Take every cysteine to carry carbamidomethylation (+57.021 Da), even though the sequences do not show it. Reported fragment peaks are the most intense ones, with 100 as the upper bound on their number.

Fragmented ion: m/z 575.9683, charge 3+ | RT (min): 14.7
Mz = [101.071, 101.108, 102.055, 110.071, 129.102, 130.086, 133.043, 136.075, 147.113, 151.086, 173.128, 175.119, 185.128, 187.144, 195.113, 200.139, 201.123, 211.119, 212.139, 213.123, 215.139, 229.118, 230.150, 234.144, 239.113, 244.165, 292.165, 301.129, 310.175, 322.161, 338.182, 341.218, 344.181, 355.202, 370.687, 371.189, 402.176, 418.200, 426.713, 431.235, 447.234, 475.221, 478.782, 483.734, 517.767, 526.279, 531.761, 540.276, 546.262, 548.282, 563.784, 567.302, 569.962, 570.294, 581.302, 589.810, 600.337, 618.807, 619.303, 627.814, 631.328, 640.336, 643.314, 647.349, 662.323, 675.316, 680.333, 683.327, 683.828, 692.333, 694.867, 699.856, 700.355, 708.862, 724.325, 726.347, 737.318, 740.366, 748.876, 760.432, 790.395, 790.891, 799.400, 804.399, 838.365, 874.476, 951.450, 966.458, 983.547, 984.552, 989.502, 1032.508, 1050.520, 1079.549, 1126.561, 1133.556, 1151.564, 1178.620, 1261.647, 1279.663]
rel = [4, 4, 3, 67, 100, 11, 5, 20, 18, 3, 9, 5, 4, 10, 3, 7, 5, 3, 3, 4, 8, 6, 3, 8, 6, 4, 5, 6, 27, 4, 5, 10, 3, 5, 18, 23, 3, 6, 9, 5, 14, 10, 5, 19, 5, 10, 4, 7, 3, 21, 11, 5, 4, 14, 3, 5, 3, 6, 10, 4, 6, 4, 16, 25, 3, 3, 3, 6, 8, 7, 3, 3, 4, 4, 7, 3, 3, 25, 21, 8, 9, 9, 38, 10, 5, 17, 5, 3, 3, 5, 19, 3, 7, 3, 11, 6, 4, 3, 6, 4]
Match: KTLEQHDNIVTHYK [99%]
Mods: none | Matched intensity: 79% | Bond coverage: 13 of 13 | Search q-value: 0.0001 | From protein: General vesicular transport factor p115 (USO1, O60763) | Position in protein: 643-656 | Organism: Homo sapiens | Observed mass: 1724.883 Da
Ions assigned: y1 (147.11), y2 (310.18), y3 (447.23), y4 (548.28), y5 (647.35), y6 (760.43), y7 (874.48), y8 (989.50), y9 (1126.56), y9 2+ (563.78), y10 2+ (627.81), y11 2+ (692.33), y12 2+ (748.88), y13 2+ (799.40), b2 (230.15), b5 (600.34), b7 2+ (426.71), b8 (966.46), b8 2+ (483.73), b9 (1079.55), b9 2+ (540.28), b10 (1178.62), b10 2+ (589.81), b11 (1279.66), b11 2+ (640.34), b12 2+ (708.86), b13 2+ (790.40), y1-H2O (129.10), y1-NH3 (130.09), y2-H2O (292.17), y10-H2O 2+ (618.81), y10-NH3 2+ (619.30), y11-H2O 2+ (683.33), y11-NH3 2+ (683.83), y12-NH3 2+ (740.37), y13-NH3 2+ (790.89), b2-H2O (212.14), b2-NH3 (213.12), b7-NH3 2+ (418.20), b8-NH3 2+ (475.22), b9-NH3 2+ (531.76), b10-NH3 2+ (581.30), b11-H2O (1261.65), b11-H2O 2+ (631.33), b12-H2O 2+ (699.86), b12-NH3 2+ (700.36), a1 (101.11), prec-H2O 3+ (569.96), prec-NH3 3+ (570.29), int(VT-CO) (173.13), int(TL-CO) (187.14), int(VT) (201.12), int(TH-CO) (211.12), int(TL) (215.14), int(TH) (239.11), int(HY) (301.13), int(VTH) (338.18), int(TLE) (344.18), int(LEQ) (371.19), int(THY) (402.18), immonium Q (101.07), immonium E (102.06), immonium H (110.07), immonium Y (136.08)
Likely co-fragmented peptide: AKIQDKEGIPPDQQR/3 at m/z 574.98, with y1 (175.12), b2 (200.14), y3 (431.24), y4 (546.26), y5 (643.31), b9 (983.55)

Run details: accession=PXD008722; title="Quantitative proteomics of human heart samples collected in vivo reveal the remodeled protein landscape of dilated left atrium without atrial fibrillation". This one is from Homo sapiens. Conditions of this sample: material: right atrium biopsy; clinical group: mitral valve regurgitation; fraction: 3. Proteins were cut into peptides with trypsin. Instrument: Q Exactive (fragmentation by HCD).